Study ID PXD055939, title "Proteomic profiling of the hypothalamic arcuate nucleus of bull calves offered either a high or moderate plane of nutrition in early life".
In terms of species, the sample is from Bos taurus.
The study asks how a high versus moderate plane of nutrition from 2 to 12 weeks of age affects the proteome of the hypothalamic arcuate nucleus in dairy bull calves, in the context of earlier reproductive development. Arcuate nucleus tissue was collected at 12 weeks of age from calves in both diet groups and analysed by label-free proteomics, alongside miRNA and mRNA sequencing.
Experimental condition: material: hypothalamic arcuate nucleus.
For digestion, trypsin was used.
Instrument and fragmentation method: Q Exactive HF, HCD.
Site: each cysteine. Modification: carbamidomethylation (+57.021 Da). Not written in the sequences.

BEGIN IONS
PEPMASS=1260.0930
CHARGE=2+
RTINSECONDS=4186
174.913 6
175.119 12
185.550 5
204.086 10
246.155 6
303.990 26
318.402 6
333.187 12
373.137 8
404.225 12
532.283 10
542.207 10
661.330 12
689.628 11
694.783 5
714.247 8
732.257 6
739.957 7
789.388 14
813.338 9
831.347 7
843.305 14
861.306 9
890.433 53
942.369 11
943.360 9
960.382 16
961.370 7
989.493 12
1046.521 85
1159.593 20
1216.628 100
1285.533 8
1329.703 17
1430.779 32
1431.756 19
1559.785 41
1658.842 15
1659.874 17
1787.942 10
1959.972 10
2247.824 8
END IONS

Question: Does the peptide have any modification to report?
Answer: Negative.

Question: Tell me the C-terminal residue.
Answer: Arginine, symbol R.

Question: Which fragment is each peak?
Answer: 175.119 [y1]; 246.155 [y2]; 333.187 [y3]; 404.225 [y4]; 532.283 [y5]; 661.330 [y6]; 789.388 [y7]; 890.433 [y8]; 989.493 [y9]; 1046.521 [y10]; 1159.593 [y11]; 1216.628 [y12]; 1329.703 [y13]; 1430.779 [y14]; 1559.785 [y15]; 1658.842 [y16]; 1787.942 [y17]; 1959.972 [y19]; 732.257 [b7]; 861.306 [b8]; 960.382 [b9]; 542.207 [b5-18]; 714.247 [b7-18]; 843.305 [b8-18]; 942.369 [b9-18]; 1285.533 [b12-18]; 373.137 [int EAGD]

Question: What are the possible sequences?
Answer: ETEEAGDEVETLGLGVTQEQASAR [0.99]

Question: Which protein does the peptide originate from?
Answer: Microtubule-associated protein (MAP2, F1MEW3), residues 1147 to 1170.